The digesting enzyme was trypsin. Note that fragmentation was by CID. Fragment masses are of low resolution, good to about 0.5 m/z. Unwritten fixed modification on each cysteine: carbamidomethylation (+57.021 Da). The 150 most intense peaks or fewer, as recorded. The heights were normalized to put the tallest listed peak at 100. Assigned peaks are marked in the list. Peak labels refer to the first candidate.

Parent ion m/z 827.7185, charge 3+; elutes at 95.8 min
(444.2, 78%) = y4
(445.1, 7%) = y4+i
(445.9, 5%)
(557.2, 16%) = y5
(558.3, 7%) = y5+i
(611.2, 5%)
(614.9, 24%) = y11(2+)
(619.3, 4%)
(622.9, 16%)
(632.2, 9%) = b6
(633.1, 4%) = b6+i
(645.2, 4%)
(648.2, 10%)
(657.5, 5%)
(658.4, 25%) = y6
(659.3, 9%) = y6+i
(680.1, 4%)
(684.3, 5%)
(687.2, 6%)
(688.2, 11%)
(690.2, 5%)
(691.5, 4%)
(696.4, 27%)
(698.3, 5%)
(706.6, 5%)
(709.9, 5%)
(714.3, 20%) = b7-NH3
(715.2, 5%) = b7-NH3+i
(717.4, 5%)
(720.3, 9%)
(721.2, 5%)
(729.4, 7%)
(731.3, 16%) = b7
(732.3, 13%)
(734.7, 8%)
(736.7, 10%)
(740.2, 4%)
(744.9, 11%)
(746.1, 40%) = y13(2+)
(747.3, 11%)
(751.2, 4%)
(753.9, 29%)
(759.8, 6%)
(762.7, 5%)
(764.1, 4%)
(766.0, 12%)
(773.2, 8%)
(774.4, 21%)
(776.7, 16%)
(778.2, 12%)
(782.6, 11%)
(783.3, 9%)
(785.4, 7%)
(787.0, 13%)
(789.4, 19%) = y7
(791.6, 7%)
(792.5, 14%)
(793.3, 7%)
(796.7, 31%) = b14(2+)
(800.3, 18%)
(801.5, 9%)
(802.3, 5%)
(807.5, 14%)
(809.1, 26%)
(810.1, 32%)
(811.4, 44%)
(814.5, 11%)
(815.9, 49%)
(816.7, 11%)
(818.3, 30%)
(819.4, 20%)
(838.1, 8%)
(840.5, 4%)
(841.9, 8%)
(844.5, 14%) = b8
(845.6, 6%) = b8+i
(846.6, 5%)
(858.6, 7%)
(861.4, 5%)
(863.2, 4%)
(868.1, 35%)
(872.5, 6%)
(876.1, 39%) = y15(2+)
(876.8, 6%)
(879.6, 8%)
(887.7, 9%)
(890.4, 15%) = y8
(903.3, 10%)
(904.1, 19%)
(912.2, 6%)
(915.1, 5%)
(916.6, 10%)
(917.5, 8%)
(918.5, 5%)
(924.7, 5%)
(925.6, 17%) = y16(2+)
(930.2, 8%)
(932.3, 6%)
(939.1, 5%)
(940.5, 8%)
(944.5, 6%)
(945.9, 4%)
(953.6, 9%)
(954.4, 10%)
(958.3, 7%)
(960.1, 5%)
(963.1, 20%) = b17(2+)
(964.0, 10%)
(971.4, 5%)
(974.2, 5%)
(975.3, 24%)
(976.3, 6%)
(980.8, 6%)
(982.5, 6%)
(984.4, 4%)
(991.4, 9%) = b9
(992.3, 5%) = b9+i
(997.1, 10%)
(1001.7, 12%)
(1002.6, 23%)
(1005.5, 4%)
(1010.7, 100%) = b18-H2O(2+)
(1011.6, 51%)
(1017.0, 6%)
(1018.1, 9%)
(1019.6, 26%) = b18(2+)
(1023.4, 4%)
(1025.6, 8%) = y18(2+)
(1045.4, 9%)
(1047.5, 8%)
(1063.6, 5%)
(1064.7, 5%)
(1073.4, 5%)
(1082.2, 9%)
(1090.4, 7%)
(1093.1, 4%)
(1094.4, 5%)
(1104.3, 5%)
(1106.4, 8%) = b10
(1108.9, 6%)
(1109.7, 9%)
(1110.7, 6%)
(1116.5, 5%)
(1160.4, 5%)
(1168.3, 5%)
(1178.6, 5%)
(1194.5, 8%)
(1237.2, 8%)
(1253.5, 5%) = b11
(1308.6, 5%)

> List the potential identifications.
GNEMAEVLM(+15.99)DFPQLTMTLPDGR
Chance of being right: 0.90

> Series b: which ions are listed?
b6, b7, b8, b9, b10, b11, b14, b17 and b18.

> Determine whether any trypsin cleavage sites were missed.
No missed cleavages.